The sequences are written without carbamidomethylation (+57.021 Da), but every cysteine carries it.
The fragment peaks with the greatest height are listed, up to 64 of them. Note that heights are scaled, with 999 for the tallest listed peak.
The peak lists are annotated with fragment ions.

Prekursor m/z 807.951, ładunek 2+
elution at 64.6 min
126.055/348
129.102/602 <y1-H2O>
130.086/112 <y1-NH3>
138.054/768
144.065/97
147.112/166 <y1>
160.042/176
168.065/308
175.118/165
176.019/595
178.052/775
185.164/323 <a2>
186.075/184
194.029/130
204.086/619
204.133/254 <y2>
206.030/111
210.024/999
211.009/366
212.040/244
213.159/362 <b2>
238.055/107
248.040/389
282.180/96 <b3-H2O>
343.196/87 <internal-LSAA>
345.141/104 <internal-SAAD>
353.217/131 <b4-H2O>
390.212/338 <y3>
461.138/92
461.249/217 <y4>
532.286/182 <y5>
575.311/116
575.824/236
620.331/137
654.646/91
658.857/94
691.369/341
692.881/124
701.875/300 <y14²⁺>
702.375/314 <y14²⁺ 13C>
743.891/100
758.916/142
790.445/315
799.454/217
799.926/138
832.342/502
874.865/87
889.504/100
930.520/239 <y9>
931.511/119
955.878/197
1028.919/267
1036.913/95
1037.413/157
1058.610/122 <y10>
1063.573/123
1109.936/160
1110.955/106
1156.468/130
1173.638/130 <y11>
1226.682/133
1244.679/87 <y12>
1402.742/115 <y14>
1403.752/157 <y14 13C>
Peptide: VLSAADKGNVKAAWGK - 0.99
PTMs: none
Chemical formula: C72H119N21O21
Monoisotopic mass: 1613.8889 Da
Explained intensity: 29%
Bonds covered: 10 of 15
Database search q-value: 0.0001
From protein: Hemoglobin subunit alpha (HBA, P01966)
Observed mass: 1613.887 Da
Residues the ladder does not order: V1-L2, S3-A4, G8-K11

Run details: Species listed for the study: Homo sapiens and Mus musculus. Digested with trypsin. Source instrument: Q Exactive.